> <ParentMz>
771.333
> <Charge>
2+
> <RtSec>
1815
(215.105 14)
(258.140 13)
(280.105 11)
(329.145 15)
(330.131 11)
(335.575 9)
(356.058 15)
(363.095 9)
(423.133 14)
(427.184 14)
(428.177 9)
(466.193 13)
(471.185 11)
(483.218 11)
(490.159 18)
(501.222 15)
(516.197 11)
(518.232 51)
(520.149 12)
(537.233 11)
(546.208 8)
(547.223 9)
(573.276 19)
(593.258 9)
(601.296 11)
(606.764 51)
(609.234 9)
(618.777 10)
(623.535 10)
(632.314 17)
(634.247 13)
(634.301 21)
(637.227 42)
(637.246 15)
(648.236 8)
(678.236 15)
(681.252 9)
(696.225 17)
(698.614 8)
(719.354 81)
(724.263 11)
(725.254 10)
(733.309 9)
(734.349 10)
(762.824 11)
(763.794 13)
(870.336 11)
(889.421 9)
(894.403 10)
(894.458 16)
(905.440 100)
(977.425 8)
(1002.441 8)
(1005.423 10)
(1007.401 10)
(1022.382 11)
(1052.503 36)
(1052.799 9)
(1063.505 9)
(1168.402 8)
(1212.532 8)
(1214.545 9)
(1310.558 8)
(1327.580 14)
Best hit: VDDC[Carbamidomethyl]FWSLEDQK
Match probability: 0.99
Formula: C67H96N16O24S | Calculated mass: 1540.6504 Da | Share of listed intensity explained: 46% | Cleavages seen: 6 of 11 | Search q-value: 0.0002 | Residues the ladder does not order: V1-D2, L8-K12
Assigned peaks: b2 at 215.105, y2-NH3 at 258.140, b3 at 330.131, internal-DC[Carbamidomethyl]F at 423.133, b4 at 490.159, y4-H2O at 501.222, y9²⁺ at 606.764, a5 at 609.234, y5 at 632.314, b5 at 637.227, y6 at 719.354, precursor-NH3²⁺ at 762.824, y7 at 905.440, b8-H2O at 1005.423, y8 at 1052.503, y9 at 1212.532, y10-NH3 at 1310.558, y10 at 1327.580

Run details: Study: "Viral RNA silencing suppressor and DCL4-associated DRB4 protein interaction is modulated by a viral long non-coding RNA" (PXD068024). The analysed material came from Nicotiana benthamiana. The sample: material: leaf; treatment: TurboID-EYFP-p14 (bait); extract: streptavidin enrichment of biotinylated proteins; dose: 200 µM biotin; time: 40 h post-infiltration plus 6 h biotin; method: timsTOF Pro 2, DDA. Cleaved with trypsin.